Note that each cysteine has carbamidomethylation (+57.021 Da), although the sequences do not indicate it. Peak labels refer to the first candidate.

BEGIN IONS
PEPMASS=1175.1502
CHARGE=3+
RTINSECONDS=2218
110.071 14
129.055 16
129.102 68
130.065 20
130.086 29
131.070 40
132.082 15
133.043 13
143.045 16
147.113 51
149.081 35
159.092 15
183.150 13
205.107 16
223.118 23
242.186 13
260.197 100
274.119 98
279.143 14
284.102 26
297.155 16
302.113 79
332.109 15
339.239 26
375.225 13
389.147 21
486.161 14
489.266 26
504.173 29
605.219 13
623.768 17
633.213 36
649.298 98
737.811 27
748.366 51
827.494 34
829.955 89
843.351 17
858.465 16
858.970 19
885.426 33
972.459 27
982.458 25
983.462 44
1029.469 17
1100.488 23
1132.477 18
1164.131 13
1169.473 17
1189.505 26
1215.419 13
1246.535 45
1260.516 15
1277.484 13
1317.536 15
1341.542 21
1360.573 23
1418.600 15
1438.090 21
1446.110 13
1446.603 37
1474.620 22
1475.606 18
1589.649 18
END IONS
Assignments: 147.113 (y1 +K); 260.197 (y2 +L); 375.225 (y3 +D); 489.266 (y4 +N); 649.298 (y5 +C); 748.366 (y6 +V); 885.426 (y7 +H); 972.459 (y8 +S); 1132.477 (y9 +C); 1189.505 (y10 +G); 1246.535 (y11 +G); 623.768 (y11^2); 1360.573 (y12 +N); 1474.620 (y13 +N); 737.811 (y13^2); 1589.649 (y14 +D); 1446.110 (y25^2); 302.113 (b2 +DW); 389.147 (b3 +S); 504.173 (b4 +D); 633.213 (b5 +E); 843.351 (b7 +PI); 1100.488 (b9 +KE); 1260.516 (b10 +C); 1317.536 (b11 +G); 1418.600 (b12 +T); 1438.090 (b25^2); 129.102 (y1-H2O); 130.086 (y1-NH3); 242.186 (y2-H2O); 284.102 (b2-H2O); 486.161 (b4-H2O); 274.119 (a2); 605.219 (a5); 1169.473 (p-NH3^3); 332.109 (SDE internal); 339.239 (PIK internal); 110.071 (immonium H); 133.043 (immonium C(cam)); 159.092 (immonium W); 1446.603 (y25^2 isotope)
Sequences that fit:
* DWSDEPIKECGTNECLDNNGGCSHVCNDLK (prob. 0.99)
Monoisotopic mass: 3522.4181 Da | Mass error: +3.0 ppm | Bond coverage: 23 of 29 | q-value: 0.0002 | From protein: Low-density lipoprotein receptor (LDLR, P01130) | Position in protein: 304-333 | Protein's organism: Homo sapiens | Order not fixed by the main ion series: D1-W2, P6-I7, K8-E9, N13-L16

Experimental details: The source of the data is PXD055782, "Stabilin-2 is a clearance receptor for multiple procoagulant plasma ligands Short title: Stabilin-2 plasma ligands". Material from Homo sapiens was analysed. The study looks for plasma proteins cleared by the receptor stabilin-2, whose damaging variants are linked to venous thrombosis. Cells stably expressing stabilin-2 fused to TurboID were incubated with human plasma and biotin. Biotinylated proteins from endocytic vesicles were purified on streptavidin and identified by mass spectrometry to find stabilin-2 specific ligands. Experimental condition: material: cultured cells incubated with human plasma; treatment: human plasma and biotin (TurboID proximity labeling); extract: streptavidin pull-down of biotinylated proteins. The digesting enzyme was trypsin. Fragmentation by HCD; spectra measured on Q Exactive.